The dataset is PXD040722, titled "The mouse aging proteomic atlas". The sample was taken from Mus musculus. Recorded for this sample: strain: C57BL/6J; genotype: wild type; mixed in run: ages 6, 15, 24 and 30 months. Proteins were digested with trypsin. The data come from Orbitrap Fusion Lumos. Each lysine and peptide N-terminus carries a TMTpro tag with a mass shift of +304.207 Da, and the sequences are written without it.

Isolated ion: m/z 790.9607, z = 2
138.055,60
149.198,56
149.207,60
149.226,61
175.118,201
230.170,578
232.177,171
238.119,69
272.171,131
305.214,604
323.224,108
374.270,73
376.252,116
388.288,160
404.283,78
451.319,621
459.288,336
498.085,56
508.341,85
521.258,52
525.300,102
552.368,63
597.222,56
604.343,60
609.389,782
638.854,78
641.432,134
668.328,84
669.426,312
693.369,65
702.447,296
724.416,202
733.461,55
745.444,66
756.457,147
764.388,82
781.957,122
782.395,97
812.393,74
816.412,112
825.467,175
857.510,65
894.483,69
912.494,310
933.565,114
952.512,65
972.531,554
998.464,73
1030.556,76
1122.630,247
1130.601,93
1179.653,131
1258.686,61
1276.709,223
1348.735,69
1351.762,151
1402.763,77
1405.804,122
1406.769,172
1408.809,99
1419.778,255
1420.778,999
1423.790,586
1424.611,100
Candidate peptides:
#1 PGPLSTDGTK: 99%
Theoretical neutral mass: 1579.9067 Da
Share of listed intensity explained: 44%
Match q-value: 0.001
Source protein: Neutrophil cytosol factor 1 (Ncf1, Q09014)
Measured neutral mass: 1579.907 Da
Peak identities: 451.319 = y_1, 552.368 = y_2, 609.389 = y_3, 724.416 = y_4, 825.467 = y_5, 912.494 = y_6, 1122.630 = y_8, 1179.653 = y_9, 459.288 = b_2, 669.426 = b_4, 756.457 = b_5, 857.510 = b_6, 972.531 = b_7, 1130.601 = b_9, 894.483 = y_6-18, 374.270 = a_1, 641.432 = a_4, 781.957 = p-18^2, 305.214 = intact tag